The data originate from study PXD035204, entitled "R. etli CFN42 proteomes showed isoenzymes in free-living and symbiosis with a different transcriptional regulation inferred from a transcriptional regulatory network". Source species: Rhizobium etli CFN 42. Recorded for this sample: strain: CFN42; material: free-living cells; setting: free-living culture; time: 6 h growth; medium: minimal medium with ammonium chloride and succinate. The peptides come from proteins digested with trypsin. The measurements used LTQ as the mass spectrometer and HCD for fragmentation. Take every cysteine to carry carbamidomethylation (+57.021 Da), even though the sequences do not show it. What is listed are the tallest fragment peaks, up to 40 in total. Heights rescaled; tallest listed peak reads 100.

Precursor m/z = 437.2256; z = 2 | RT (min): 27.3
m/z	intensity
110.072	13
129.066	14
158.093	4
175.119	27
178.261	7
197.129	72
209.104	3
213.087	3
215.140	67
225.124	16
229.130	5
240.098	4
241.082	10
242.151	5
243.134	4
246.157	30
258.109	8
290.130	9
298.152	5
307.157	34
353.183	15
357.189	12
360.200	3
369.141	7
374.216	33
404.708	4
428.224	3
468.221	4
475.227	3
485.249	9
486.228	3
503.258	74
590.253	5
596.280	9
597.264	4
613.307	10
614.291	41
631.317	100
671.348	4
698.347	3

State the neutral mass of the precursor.
It is 872.437 Da, since (m/z − 1.00728) × 2 gives that value.

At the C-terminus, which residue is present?
R (arginine).

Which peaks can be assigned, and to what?
y1 (175.119), y2 (246.157), y3 (374.216), y4 (503.258), y5 (631.317), b2 (243.134), y1-17 (158.093), y2-17 (229.130), y3-17 (357.189), y4-18 (485.249), y4-17 (486.228), y5-18 (613.307), y5-17 (614.291), y5-18(2+) (307.157), b2-18 (225.124), b3-18 (353.183), a2 (215.140), precursor-18(2+) (428.224), internal-QE-18 (240.098), internal-IQ (242.151), internal-QE (258.109)

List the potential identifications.
1. EIQEQAR (0.99)

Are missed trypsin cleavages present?
No missed sites.

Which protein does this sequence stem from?
Probable phosphoketolase (RHE_CH03442, Q2K4N7), residues 266 to 272.

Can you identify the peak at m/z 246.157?
The ion observed at m/z 246.157 is y2. It represents the last 2 residues (AR), charge 1+.

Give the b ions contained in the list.
b2.